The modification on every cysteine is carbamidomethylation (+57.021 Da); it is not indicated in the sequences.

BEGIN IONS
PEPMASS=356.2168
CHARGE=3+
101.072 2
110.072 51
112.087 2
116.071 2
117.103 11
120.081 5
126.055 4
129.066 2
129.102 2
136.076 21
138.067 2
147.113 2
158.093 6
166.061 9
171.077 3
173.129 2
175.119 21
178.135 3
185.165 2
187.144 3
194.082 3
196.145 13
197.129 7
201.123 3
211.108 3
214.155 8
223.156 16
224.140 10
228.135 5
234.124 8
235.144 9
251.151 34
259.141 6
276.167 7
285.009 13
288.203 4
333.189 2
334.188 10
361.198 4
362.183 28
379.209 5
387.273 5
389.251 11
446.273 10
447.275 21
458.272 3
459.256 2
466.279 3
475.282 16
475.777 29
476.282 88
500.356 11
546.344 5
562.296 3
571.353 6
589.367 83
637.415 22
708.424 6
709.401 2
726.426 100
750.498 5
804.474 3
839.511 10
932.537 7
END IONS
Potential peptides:
1. VQLHLSLTR (high)
Formula: C47H83N15O13
Calculated monoisotopic mass: 1065.6295 Da
Precursor error: -0.8 ppm
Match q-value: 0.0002
Organism: Trypanosoma brucei
Order taken from the database: V1-Q2
Matched peaks:
m/z 175.119: y1
m/z 276.167: y2
m/z 389.251: y3
m/z 476.282: y4
m/z 589.367: y5
m/z 726.426: y6
m/z 839.511: y7
m/z 228.135: b2
m/z 158.093: y1-NH3
m/z 259.141: y2-NH3
m/z 458.272: y4-H2O
m/z 459.256: y4-NH3
m/z 571.353: y5-H2O
m/z 709.401: y6-NH3
m/z 475.282: y8-H2O(2+)
m/z 475.777: y8-NH3(2+)
m/z 211.108: b2-NH3
m/z 173.129: int LS-CO
m/z 201.123: int LS
m/z 223.156: int LH-CO
m/z 251.151: int LH
m/z 379.209: int QLH
m/z 101.072: imm Q
m/z 110.072: imm H
m/z 112.087: imm R-NH3

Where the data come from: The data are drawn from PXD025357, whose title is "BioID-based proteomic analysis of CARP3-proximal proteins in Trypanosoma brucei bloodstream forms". Biological source: Trypanosoma brucei. The study asks which proteins lie close to the flagellar tip protein CARP3, which is needed for social motility and tsetse fly salivary gland colonization in Trypanosoma brucei. Proteins were digested with trypsin. The instrument used was Q Exactive. The software merged each recognised isotope cluster into one peak at charge 1.